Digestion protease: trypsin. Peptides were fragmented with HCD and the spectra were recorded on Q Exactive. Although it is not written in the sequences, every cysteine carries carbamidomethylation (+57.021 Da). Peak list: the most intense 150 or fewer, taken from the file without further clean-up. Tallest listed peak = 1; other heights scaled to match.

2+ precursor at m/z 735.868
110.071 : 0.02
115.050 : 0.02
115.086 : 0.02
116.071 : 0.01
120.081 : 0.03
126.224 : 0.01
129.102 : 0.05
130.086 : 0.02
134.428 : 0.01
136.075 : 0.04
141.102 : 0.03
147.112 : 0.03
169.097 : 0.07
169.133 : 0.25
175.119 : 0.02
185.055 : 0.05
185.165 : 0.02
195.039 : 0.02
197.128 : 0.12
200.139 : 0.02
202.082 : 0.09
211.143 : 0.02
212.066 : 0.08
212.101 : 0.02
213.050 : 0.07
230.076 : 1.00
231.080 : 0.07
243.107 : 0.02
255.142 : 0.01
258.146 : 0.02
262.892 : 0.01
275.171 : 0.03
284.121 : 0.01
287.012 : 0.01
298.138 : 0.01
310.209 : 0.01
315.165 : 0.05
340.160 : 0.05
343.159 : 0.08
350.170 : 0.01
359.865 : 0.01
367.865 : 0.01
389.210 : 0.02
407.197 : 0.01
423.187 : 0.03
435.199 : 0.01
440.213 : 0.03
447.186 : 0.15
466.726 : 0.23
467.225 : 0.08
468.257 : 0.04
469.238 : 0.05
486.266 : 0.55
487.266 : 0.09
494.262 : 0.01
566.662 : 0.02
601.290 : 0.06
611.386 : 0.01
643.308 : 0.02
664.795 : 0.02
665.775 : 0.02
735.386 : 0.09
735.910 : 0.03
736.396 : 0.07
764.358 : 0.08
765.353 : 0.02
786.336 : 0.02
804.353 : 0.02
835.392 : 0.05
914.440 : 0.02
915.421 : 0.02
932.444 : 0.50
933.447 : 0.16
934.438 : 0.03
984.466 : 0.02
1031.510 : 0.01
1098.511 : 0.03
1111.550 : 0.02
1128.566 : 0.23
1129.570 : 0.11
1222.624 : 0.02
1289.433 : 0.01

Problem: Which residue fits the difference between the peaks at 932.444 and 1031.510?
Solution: The match is valine (V): gap 99.066, residue mass 99.068.

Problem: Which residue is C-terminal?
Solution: Lysine [K].

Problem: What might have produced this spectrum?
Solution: DNIPVPAYDPNQK (confident, 99%)

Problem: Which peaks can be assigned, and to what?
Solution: 147.112 y1+, 275.171 y2+, 389.210 y3+, 486.266 y4+, 601.290 y5+, 764.358 y6+, 835.392 y7+, 932.444 y8+, 466.726 y8++, 1031.510 y9+, 1128.566 y10+, 230.076 b2+, 343.159 b3+, 440.213 b4+, 129.102 y1-H2O+, 130.086 y1-NH3+, 258.146 y2-NH3+, 468.257 y4-H2O+, 469.238 y4-NH3+, 914.440 y8-H2O+, 915.421 y8-NH3+, 1111.550 y10-NH3+, 212.066 b2-H2O+, 213.050 b2-NH3+, 423.187 b4-NH3+, 202.082 a2+, 315.165 a3+, 141.102 internal PA-CO, 169.097 internal PA, 169.133 internal PV-CO, 197.128 internal PV, 211.143 internal IP, 212.101 internal PN, 243.107 internal NQ, 310.209 internal IPV, 340.160 internal PNQ, 447.186 internal PAYD, 643.308 internal PVPAYD, 136.075 imm. Y, 231.080 b2+ iso1, 467.225 y8++ iso1, 487.266 y4+ iso1, 933.447 y8+ iso1, 1129.570 y10+ iso1

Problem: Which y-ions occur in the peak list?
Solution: y1, y2, y3, y4, y5, y6, y7, y8, y9 and y10.